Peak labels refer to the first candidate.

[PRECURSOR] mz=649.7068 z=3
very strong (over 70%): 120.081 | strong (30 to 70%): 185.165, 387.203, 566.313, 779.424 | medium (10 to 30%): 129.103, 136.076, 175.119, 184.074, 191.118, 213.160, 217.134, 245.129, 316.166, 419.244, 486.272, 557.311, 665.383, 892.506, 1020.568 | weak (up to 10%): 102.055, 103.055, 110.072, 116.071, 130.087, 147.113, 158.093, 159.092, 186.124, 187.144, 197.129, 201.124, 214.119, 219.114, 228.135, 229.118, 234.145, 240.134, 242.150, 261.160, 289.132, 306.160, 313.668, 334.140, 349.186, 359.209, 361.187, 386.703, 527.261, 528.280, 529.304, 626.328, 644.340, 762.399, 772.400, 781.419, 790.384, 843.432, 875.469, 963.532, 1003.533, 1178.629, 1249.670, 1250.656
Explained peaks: y1 = 175.119, y2 = 306.160, y3 = 419.244, y4 = 566.313, y5 = 665.383, y6 = 779.424, y7 = 892.506, y9 = 1020.568, y11 = 1178.629, y12 = 1249.670, b2 = 213.160, y1-NH3 = 158.093, y2-NH3 = 289.132, y6-NH3 = 762.399, y9-NH3 = 1003.533, a2 = 185.165, int(NV-CO) = 186.124, int(FA-CO) = 191.118, int(VP) = 197.129, int(NV) = 214.119, int(PF-CO) = 217.134, int(FA) = 219.114, int(LN) = 228.135, int(AAV) = 242.150, int(PF) = 245.129, int(FL) = 261.160, int(PFA) = 316.166, int(NVF) = 361.187, int(PFAA) = 387.203, int(PFAAV) = 486.272, int(PFAAVA) = 557.311, imm(F) = 120.081
Candidate: LVPFAAVASAGALNVFLMR (0.90)
Molecular formula: C91H147N23O22S
Explained intensity: 73%
Bond coverage: 11 of 18
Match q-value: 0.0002
Protein match: Sidoreflexin (NCU00227, Q7RZY4)
Protein positions: 184-202

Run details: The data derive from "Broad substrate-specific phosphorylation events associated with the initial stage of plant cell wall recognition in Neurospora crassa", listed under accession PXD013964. Organism of origin: Neurospora crassa. Conditions of this sample: strain: FGSC 2489; genotype: wild type; medium: Vogel's salts, pre-grown on 2% sucrose; treatment: D-galacturonic acid + L-rhamnose; dose: 1 mM each; time: 2 minute. Protease for the digest: trypsin. The instrument used was Q Exactive.